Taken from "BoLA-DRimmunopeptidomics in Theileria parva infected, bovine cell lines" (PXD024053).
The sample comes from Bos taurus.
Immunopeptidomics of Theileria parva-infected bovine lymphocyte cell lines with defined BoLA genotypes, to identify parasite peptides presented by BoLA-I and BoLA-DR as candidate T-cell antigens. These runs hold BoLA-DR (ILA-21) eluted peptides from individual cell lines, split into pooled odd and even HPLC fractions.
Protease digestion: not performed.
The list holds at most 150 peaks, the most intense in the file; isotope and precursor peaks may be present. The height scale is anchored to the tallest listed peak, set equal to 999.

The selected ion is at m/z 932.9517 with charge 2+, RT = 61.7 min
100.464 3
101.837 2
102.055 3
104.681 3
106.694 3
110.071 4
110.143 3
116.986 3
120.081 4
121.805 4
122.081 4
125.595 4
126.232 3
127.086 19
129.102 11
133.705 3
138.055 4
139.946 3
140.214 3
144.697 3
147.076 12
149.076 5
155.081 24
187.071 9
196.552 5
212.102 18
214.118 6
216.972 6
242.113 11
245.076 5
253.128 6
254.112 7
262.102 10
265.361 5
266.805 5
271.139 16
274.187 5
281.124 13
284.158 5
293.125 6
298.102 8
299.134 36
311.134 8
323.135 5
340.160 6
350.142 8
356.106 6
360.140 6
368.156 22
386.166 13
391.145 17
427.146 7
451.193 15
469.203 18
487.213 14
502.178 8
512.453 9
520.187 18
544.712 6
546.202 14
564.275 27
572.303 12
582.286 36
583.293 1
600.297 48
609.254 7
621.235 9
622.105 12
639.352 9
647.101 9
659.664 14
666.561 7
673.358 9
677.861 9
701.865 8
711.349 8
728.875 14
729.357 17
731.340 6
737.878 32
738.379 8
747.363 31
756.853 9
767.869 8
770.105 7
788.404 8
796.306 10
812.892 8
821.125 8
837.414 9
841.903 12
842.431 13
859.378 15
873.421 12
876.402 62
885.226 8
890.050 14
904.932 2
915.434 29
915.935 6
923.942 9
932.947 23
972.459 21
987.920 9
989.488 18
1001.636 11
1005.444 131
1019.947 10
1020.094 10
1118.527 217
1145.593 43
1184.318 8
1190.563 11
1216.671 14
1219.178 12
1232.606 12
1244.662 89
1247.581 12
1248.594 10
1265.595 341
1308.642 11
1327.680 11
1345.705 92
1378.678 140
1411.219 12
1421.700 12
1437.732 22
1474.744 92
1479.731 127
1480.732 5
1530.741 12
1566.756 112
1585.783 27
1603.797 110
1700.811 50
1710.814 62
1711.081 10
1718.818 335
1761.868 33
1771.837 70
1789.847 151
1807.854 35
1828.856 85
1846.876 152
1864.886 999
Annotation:
147.076  y2
262.102  y3
391.145  y4
520.187  y5
621.235  y6
876.402  y8
1005.444  y9
1118.527  y10
1265.595  y11
1378.678  y12
1479.731  y13
1566.756  y14
1710.814  y16
1807.854  y17
155.081  b2
212.102  b3
299.134  b4
386.166  b5
487.213  b6
600.297  b7
747.363  b8
989.488  b10
1145.593  b11
1244.662  b12
1345.705  b13
673.358  b13(2+)
1474.744  b14
737.878  b14(2+)
1603.797  b15
1718.818  b16
1789.847  b17
502.178  y5-H2O
859.378  y8-NH3
1247.581  y11-H2O
281.124  b4-H2O
368.156  b5-H2O
469.203  b6-H2O
582.286  b7-H2O
729.357  b8-H2O
842.431  b9-H2O
728.875  b14-H2O(2+)
1585.783  b15-H2O
1700.811  b16-H2O
1771.837  b17-H2O
127.086  a2
271.139  a4
572.303  a7
1216.671  a12
1761.868  a17
923.942  prec-H2O(2+)
932.947  prec(2+)
1864.886  prec
187.071  internal DA
242.113  internal PGS
245.076  internal ED
360.140  internal TEE
102.055  Imm-E
120.081  Imm-F
583.293  b7-H2O iso1
738.379  b14(2+) iso1
1248.594  y11-H2O iso1
1480.732  y13 iso1
Proposed peptide: GPGSSTLFIERVTEEDAG
Match confidence: very strong, 99%
Could also be: nothing close
Modifications: none | Formula: C79H125N21O31 | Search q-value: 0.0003 | From protein: Vascular endothelial growth factor receptor 1 (FLT1, A0AAA9SN20) | Residues: 841-858 | Species: Bos taurus